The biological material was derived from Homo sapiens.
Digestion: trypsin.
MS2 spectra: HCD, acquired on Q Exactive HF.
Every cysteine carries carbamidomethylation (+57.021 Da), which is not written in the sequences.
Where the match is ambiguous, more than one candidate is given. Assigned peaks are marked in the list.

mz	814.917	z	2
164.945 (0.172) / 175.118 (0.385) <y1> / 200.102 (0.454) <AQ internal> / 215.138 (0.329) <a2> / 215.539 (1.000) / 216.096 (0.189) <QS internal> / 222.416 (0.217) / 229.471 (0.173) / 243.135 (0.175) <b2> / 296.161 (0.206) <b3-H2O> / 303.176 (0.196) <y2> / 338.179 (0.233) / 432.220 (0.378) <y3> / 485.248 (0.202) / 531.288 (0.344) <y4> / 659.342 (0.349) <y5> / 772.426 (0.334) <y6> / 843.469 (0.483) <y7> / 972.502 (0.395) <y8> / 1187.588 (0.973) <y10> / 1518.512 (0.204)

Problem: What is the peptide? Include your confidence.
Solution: {"ELAQSQEALQVEQR": "very high"}

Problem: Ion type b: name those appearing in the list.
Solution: b2.

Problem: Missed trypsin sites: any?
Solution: No missed sites.

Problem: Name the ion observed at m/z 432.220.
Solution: For m/z 432.220, the assignment is y3: the last 3 residues (EQR), charge 1+.